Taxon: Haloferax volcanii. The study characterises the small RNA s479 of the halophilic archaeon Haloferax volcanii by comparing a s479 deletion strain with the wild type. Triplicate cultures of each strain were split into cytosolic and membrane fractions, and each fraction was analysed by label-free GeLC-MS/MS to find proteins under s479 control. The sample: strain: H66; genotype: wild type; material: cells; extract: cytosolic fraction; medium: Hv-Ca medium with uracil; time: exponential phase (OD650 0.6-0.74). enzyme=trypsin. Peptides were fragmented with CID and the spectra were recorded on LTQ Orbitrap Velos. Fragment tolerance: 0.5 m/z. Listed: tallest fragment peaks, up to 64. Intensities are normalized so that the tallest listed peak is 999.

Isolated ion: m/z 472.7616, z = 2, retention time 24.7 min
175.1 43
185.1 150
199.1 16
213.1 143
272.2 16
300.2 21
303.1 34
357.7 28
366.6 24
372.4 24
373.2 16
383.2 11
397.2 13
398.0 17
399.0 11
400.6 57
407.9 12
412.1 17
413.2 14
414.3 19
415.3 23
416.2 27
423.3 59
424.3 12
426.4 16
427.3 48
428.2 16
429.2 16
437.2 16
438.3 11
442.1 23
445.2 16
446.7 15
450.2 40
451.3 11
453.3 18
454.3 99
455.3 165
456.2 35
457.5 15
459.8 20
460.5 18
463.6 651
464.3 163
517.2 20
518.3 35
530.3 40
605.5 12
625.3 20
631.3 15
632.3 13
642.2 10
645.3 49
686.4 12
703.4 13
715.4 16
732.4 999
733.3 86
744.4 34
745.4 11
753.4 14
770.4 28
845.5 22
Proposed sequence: VLSDNLQR, probability 99%
Mods: none | Elemental formula: C39H69N13O14 | Theoretical neutral mass: 943.5087 Da | Backbone bonds with an ion: 7 of 7 | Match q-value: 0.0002 | Source protein: Elongation factor 2 (fusA, A0A558GC71) | Residues: 697-704 | Species: Haloferax volcanii
Annotation: y(1) at 175.1 | a(2) at 185.1 | b(2) at 213.1 | b(3) at 300.2 | y(2) at 303.1 | y(6)-18^2 at 357.7 | y(6)^2 at 366.6 | b(4) at 415.3 | y(3) at 416.2 | y(7)^2 at 423.3 | precursor-18^2 at 463.6 | y(4) at 530.3 | y(5) at 645.3 | y(6) at 732.4 | y(6) 13C at 733.3 | b(7) at 770.4 | y(7) at 845.5